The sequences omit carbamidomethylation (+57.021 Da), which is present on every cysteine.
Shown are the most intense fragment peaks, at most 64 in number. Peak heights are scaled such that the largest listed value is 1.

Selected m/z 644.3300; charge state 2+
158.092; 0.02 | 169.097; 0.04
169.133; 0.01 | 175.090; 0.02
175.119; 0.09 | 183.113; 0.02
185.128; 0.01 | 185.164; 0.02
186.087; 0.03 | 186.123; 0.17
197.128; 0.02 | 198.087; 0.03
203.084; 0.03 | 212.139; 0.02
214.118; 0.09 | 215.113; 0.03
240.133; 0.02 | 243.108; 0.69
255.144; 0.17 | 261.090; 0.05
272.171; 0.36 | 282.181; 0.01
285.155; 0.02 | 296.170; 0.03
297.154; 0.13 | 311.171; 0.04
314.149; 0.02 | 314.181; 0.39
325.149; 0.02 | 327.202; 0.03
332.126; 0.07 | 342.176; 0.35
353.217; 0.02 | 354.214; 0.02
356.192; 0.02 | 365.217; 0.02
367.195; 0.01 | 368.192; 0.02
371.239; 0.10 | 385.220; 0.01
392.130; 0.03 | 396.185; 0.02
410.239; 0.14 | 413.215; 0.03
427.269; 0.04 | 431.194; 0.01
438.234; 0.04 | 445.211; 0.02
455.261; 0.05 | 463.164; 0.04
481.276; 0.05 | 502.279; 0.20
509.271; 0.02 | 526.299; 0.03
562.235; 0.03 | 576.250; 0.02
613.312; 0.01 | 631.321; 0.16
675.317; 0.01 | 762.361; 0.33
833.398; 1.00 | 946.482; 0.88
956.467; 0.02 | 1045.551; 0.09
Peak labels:
833.398	y7
946.482	y8
243.108	b3
314.181	a4
272.171	y2
342.176	b4
762.361	y6
502.279	y4
255.144	y2-NH3
186.123	NV-CO internal
631.321	y5
371.239	y3
1045.551	y9
214.118	NV internal
175.119	y1
332.126	AME internal
261.090	ME internal
455.261	b5
463.164	AMEM internal
438.234	b5-NH3
392.130	MEM internal
186.087	AN internal
203.084	AM internal
215.113	a3
327.202	NVI internal
526.299	b6
197.128	VP internal
354.214	y3-NH3
445.211	IAME internal
175.090	AM-CO internal
509.271	b6-NH3
285.155	ANV internal
325.149	b4-NH3
158.092	y1-NH3
169.133	VP-CO internal
613.312	y5-H2O
185.128	IA internal
Suggested sequence: GANVIAMEMVPR - secure
Formula: C54H94N16O16S2; Calculated monoisotopic mass: 1286.6475 Da; Precursor mass error: -1.6 ppm; Share of listed intensity explained: 87%; Backbone bonds with an ion: 9 of 11; Source protein: NAD(P) transhydrogenase subunit alpha (pntA, Q5LPM8); Protein positions: 111-122; Observed mass: 1286.645 Da; Order not fixed by the main ion series: G1-N3

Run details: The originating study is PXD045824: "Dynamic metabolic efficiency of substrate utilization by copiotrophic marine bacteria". The study's record names Alteromonas macleodii and Ruegeria pomeroyi DSS-3. The sample: strain: DSS-3; material: cells; medium: acetate. For digestion, trypsin was used. Instrument: Orbitrap Fusion.